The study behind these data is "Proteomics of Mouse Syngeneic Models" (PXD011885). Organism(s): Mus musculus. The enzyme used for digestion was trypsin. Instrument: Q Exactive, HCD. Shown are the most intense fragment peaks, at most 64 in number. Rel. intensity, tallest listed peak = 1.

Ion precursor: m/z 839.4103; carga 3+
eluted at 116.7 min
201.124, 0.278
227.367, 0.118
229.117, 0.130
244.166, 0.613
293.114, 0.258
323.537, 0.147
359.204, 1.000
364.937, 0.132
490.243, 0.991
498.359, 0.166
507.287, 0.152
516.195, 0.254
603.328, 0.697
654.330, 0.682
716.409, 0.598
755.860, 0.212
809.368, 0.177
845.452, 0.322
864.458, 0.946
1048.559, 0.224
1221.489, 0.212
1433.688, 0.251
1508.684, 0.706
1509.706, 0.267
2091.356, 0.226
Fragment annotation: 359.204 y3; 490.243 y4; 864.458 b8; 1508.684 b14; 603.328 y5; 654.330 b6; 716.409 y6; 845.452 y7; 293.114 int EY; 516.195 int PSTDD
Likeliest peptide: FPSPPQPLPSTDDEYELLMPSR (confidence 90%)
Modified residues: none
Chemical formula: C113H170N26O37S
Calculated monoisotopic mass: 2515.1941 Da
Error: +5.9 ppm
Intensity explained: 66%
Bonds covered: 8 of 21
Taxon: Mus musculus
Order not fixed by the main ion series: F1-Q6, P7-L8, P9-E14, P20-R22